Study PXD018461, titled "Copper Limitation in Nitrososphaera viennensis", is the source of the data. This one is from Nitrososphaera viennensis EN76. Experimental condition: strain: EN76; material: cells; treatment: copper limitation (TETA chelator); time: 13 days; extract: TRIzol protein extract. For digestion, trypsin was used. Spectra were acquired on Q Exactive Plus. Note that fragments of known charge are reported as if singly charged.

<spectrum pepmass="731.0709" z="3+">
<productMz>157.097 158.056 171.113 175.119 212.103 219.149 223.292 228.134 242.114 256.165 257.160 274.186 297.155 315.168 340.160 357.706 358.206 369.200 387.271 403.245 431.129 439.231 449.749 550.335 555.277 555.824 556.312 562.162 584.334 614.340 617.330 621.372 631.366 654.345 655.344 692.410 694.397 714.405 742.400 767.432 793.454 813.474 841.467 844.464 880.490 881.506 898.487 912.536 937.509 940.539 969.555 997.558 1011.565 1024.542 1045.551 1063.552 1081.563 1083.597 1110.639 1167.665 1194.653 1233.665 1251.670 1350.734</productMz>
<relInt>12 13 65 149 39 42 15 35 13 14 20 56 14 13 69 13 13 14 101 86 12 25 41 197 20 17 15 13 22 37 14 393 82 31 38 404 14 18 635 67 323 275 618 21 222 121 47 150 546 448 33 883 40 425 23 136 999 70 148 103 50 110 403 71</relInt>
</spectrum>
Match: FVRPNQVVGLGSGSTAAYIVR
Confidence in the match: 0.99
Molecular formula: C98H159N29O28; Calculated monoisotopic mass: 2190.1909 Da; Precursor mass error: -0.0 ppm; Explained intensity: 91%; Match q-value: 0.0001; Source protein: Ribose 5-phosphate isomerase A (rpiA, A0A060HME7); Position in protein: 20-40; Organism: Nitrososphaera viennensis; Measured neutral mass: 2190.191 Da; Residues the ladder does not order: F1-R3, P4-N5
Fragment matches: y11 1081.563; b9 997.558; b6 742.400; b7 841.467; y9 937.509; b8 940.539; y10 1024.542; y6 692.410; y13 1251.670; y5 621.372; y7 793.454; a7 813.474; y8 880.490; y4 550.335; a8 912.536; y1 175.119; b10 1110.639; y11-H2O 1063.552; y13-H2O 1233.665; b11 1167.665; y3 387.271; b3 403.245; y14 1350.734; internal PNQ 340.160; internal GL 171.113; y2 274.186; y12 1194.653; a2 219.149; internal PN 212.103; b5 614.340; internal QV 228.134; internal PNQV 439.231; b11++ 584.334; y2-NH3 257.160; a6 714.405; b10++ 555.824; internal VVG 256.165; y13-H2O++ 617.330; internal GLGS 315.168; internal VG 157.097